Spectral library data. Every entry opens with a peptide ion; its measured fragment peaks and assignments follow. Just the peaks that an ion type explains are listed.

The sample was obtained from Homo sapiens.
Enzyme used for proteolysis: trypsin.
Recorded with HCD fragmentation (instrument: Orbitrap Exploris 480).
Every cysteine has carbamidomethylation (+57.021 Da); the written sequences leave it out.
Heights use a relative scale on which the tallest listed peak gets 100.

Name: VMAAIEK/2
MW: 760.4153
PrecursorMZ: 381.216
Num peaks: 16
129.102 35 y1-H2O
130.086 17 y1-NH3
147.112 36 y1
203.085 10 MA internal
203.121 100 a2
231.116 17 b2
243.134 10 IE internal
256.165 20 AAI internal
258.143 31 y2-H2O
274.122 34 MAA internal
276.155 47 y2
385.206 9 AAIE internal
389.237 14 y3
460.275 22 y4
531.313 74 y5
662.352 56 y6
Estimated confidence: very strong

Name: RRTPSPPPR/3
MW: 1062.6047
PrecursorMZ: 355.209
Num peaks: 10
175.118 100 y1
233.643 32 y4 2+
272.171 18 y2
299.672 18 b5 2+
369.225 43 y3
397.233 35 b3-NH3
466.273 51 y4
553.310 15 y5
581.311 31 b5-NH3
650.364 19 y6
Estimated confidence: very strong

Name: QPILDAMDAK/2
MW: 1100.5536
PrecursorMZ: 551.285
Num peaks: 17
129.102 100 y1-H2O
130.086 44 y1-NH3
147.113 79 y1
200.140 13 y2-H2O
201.122 19 y2-NH3
208.108 38 b2-H2O
209.092 36 b2-NH3
218.150 74 y2
333.176 29 y3
535.251 37 y5
542.275 53 parent-H2O 2+
549.303 14 b5-H2O
620.338 14 b6-H2O
650.279 70 y6
763.364 55 y7
866.407 73 b8-H2O
876.448 27 y8
Estimated confidence: very strong